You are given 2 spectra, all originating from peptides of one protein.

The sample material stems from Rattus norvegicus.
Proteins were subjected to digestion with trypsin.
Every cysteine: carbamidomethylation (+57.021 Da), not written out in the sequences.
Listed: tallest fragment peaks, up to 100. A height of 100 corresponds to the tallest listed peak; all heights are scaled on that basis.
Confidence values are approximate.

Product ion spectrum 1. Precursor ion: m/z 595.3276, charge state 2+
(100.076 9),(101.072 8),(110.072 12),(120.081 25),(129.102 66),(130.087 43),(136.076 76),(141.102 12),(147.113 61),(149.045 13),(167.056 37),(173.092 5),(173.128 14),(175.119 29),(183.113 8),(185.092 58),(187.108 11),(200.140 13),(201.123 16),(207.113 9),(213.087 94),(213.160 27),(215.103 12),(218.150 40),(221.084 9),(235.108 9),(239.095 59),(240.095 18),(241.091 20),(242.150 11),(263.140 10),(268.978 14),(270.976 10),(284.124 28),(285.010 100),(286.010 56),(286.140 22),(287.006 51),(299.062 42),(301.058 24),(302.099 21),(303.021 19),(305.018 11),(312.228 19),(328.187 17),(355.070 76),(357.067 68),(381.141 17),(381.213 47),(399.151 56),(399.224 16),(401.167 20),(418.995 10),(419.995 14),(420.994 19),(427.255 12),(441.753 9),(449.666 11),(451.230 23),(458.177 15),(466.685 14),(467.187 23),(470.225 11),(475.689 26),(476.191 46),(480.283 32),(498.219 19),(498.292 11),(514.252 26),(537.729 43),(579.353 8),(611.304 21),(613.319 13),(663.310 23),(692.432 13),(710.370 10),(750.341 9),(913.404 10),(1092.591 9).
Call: PDADVLVVYAK
Conf.: confident, 99%
Ions assigned: 147.11 (y1); 218.15 (y2); 381.21 (y3); 480.28 (y4); 579.35 (y5); 692.43 (y6); 1092.59 (y10); 213.09 (b2); 284.12 (b3); 399.15 (b4); 498.22 (b5); 611.30 (b6); 710.37 (b7); 129.10 (y1-H2O); 130.09 (y1-NH3); 200.14 (y2-H2O); 201.12 (y2-NH3); 381.14 (b4-H2O); 185.09 (a2); 470.23 (a5); 286.14 (internal ADV); 302.10 (internal DAD); 312.23 (internal VLV); 328.19 (internal DVL); 399.22 (internal ADVL); 401.17 (internal DADV); 427.26 (internal DVLV); 136.08 (imm Y)

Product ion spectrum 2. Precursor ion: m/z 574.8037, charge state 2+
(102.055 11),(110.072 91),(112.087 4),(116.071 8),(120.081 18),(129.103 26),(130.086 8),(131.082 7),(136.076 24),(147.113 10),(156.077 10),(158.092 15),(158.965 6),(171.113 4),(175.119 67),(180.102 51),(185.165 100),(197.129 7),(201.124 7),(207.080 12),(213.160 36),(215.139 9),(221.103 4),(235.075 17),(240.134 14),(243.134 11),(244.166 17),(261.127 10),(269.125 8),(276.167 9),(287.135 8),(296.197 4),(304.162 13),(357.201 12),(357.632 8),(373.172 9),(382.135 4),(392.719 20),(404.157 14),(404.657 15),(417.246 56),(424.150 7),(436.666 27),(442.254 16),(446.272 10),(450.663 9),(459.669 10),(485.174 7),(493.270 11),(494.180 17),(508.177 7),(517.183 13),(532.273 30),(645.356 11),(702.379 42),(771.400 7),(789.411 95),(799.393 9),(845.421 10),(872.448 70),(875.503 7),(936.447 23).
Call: VLM[Oxidation]SGLDLER
Conf.: confident, 99%
Ions assigned: 175.12 (y1); 304.16 (y2); 417.25 (y3); 532.27 (y4); 645.36 (y5); 702.38 (y6); 789.41 (y7); 936.45 (y8); 213.16 (b2); 158.09 (y1-NH3); 287.14 (y2-NH3); 771.40 (y7-H2O); 872.45 (y8-CH4SO); 296.20 (b3-CH4SO); 185.17 (a2); 171.11 (internal GL); 207.08 (internal M[Oxidation]S-CO); 215.14 (internal LE-CO); 235.08 (internal M[Oxidation]S); 243.13 (internal LE); 261.13 (internal LM[Oxidation]); 373.17 (internal SGLD); 102.06 (imm E); 112.09 (imm R-NH3)

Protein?
Isovaleryl-CoA dehydrogenase, mitochondrial (Ivd, P12007).

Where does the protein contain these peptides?
PDADVLVVYAK (201-211), VLMSGLDLER (276-285).

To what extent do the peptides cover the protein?
The protein has 424 residues and they cover 21 of them (5%).